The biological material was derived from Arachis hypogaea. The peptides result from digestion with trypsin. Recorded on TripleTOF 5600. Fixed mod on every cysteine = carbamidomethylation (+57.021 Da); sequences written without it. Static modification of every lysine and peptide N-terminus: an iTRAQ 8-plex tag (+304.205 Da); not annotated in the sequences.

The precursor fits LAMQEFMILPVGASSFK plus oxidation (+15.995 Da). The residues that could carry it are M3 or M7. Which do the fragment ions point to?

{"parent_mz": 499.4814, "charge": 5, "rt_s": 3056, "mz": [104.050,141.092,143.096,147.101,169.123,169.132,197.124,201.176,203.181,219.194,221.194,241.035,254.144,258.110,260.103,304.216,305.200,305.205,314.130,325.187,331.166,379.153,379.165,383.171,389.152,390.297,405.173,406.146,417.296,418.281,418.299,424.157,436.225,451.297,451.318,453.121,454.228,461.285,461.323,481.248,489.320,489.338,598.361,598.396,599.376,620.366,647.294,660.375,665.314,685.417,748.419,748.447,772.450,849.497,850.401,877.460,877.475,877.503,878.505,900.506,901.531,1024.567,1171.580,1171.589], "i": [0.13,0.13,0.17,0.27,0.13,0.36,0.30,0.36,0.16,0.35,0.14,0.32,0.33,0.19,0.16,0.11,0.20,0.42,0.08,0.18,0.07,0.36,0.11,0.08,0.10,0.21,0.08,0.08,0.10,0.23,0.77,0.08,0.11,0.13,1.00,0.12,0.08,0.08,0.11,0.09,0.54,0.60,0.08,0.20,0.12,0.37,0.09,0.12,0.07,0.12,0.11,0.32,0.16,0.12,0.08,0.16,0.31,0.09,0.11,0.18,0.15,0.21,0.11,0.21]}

It is M7, and not M3, that fits b3 at 620.366, b4 at 748.419 and b5 at 877.475. Site = M7; peptide = LAMQEFM[+15.9949]ILPVGASSFK.

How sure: 99%
Labelled peaks: 451.318 [y1], 598.396 [y2], 685.417 [y3], 772.450 [y4], 900.506 [y6], 418.299 [b1], 489.338 [b2], 620.366 [b3], 748.419 [b4], 877.475 [b5], 1171.580 [b7], 390.297 [a1], 325.187 [internal PVGA], 104.050 [imm(M)]